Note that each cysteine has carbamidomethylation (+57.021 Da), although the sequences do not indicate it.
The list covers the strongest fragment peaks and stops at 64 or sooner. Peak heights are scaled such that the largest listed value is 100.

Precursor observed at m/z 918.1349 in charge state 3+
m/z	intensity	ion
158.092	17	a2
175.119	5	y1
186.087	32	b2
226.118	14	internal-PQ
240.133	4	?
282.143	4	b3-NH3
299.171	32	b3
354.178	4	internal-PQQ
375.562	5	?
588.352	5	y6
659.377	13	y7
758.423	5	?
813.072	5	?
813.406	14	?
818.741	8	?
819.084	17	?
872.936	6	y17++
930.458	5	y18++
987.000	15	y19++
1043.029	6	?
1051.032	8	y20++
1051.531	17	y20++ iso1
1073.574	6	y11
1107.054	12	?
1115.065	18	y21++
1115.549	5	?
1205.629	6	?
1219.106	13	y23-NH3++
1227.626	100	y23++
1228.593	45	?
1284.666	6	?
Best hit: NALPQQQLDDDRATLQSAQAALSAAR - fairly confident, 90%
Modified residues: none
Formula: C113H190N38O42
Theoretical neutral mass: 2751.3900 Da
Precursor mass error: -2.6 ppm
Cleavages seen: 11 of 25
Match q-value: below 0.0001
From protein: Multidrug resistance protein MdtA-like alpha-helical hairpin domain-containing protein (PA5232, Q9HTV8)
Protein positions: 148-173
Protein's organism: Pseudomonas aeruginosa

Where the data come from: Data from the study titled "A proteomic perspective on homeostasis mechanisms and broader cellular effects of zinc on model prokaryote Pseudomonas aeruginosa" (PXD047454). Species sampled: Pseudomonas aeruginosa PAO1. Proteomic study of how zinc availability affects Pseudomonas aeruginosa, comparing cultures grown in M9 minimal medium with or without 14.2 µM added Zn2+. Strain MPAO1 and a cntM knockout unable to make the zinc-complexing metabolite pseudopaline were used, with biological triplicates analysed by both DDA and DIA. Sample details: material: cells; medium: M9 minimal medium; time: 16 h (mid-log phase). Proteins were digested with trypsin. Analysis was carried out on Q Exactive.